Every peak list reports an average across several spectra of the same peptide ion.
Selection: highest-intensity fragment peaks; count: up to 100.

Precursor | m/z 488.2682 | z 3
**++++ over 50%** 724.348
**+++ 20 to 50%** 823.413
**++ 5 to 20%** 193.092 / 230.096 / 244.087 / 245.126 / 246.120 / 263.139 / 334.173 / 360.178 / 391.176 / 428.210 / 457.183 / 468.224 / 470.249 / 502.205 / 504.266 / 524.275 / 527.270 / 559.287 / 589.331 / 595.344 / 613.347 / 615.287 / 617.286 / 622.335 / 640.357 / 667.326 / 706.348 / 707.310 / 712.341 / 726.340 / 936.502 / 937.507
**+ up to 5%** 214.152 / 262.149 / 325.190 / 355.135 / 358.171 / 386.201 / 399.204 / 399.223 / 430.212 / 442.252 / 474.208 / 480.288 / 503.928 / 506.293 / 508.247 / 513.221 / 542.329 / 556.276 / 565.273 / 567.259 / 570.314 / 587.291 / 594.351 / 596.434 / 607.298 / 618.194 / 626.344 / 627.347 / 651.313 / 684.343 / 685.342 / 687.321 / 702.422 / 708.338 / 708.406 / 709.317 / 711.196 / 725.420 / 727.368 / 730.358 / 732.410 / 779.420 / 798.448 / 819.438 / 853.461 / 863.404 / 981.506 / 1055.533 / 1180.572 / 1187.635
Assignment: AVLDQLVGYLESR (99%)
Calculated mass: 1461.7827 Da
Backbone bonds with an ion: 8 of 12
Ion assignments: 244.087 is internal DQ | 245.126 is y2-NH3 | 262.149 is y2 | 334.173 is y5^2 | 391.176 is y3 | 399.223 is b4 | 470.249 is internal LDQL | 504.266 is y4 | 524.275 is y9-NH3^2 | 527.270 is b5 | 622.335 is b6-H2O | 640.357 is b6 | 667.326 is y5 | 706.348 is y6-H2O | 707.310 is y6-NH3 | 724.348 is y6 | 779.420 is b8-NH3 | 823.413 is y7 | 936.502 is y8 | 1055.533 is b10-NH3

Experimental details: Taxonomy: Zea mays. Ion dissociation was performed by CID.